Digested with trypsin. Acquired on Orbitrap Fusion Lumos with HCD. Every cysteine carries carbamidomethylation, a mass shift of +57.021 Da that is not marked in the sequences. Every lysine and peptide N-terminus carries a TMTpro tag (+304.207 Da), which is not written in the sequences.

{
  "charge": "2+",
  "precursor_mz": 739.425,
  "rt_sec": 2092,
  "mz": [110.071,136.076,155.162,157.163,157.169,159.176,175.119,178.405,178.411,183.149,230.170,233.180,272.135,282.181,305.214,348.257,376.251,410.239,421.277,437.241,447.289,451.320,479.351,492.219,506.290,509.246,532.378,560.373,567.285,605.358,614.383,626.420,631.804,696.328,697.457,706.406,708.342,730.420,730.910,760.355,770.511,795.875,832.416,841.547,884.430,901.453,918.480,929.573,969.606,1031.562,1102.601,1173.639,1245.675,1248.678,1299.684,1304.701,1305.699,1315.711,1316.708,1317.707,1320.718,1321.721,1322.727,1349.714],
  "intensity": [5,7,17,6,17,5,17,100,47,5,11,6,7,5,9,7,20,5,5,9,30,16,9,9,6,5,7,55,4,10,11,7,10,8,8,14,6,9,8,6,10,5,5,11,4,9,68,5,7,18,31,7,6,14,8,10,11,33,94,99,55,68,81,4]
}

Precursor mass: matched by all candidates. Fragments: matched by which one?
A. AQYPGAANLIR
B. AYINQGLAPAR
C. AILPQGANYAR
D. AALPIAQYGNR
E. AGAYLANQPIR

Answer: D (AALPIAQYGNR). b and y ions matched in the spectrum: 3 for A, 3 for B, 3 for C, 12 for D and 3 for E.

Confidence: 99%
Annotated peaks:
* 136.076 = immonium Y
* 175.119 = y1
* 272.135 = y2-NH3
* 282.181 = int ALP
* 305.214 = intact tag
* 348.257 = a1
* 376.251 = b1
* 410.239 = int PIAQ
* 447.289 = b2
* 492.219 = y4-NH3
* 509.246 = y4
* 532.378 = a3
* 560.373 = b3
* 708.342 = y6
* 730.420 = parent-H2O++
* 730.910 = parent-NH3++
* 770.511 = b5
* 841.547 = b6
* 901.453 = y8-NH3
* 918.480 = y8
* 969.606 = b7
* 1031.562 = y9
* 1102.601 = y10